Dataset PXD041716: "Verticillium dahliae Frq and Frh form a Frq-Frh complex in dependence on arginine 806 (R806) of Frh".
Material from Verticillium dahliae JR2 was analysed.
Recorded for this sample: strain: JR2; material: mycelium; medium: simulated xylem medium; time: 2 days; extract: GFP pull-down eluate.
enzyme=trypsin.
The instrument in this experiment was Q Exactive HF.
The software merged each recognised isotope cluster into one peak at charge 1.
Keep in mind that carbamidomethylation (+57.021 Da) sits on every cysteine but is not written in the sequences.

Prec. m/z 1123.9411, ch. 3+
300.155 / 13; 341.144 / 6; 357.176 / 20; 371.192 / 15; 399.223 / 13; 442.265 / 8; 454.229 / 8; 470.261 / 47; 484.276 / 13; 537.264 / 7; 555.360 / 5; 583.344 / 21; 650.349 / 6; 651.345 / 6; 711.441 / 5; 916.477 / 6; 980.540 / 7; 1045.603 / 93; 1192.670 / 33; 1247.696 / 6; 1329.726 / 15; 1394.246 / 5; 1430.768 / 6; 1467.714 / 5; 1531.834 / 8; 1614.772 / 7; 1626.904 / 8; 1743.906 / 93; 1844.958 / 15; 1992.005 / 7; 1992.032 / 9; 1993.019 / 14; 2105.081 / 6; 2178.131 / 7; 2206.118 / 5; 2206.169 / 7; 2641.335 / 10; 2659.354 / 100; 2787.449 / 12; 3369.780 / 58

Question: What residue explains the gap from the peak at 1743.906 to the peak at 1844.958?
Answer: The difference is 101.052, which corresponds to threonine (T), residue mass 101.048.

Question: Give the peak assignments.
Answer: 651.35 [y_5], 1045.60 [y_9], 1192.67 [y_10], 1329.73 [y_11], 1430.77 [y_12], 1531.83 [y_13], 1743.91 [y_15], 1844.96 [y_16], 1992.03 [y_17], 2105.08 [y_18], 2206.17 [y_19], 2659.35 [y_24], 2787.45 [y_25], 1394.25 [y_25²⁺], 399.22 [b_4], 470.26 [b_5], 583.34 [b_6], 711.44 [b_7], 980.54 [b_10], 1626.90 [b_16], 2178.13 [b_21], 2641.34 [y_24-H2O], 1247.70 [b_13-H2O], 442.27 [a_5], 300.16 [int(AID)], 341.14 [int(PGDA)], 357.18 [int(GDAI)], 371.19 [int(AIDA)], 454.23 [int(PGDAI)]

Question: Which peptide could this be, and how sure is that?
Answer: VAIDALKPGDAITIFTPDTTHFPIALYAIER, secure, 99%

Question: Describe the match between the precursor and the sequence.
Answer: The calculated m/z equals 1123.9413; accordingly, the error equals -0.2 ppm.

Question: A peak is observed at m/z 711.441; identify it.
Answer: m/z 711.441 is identified as b_7, representing the first 7 residues (VAIDALK), charge 1+.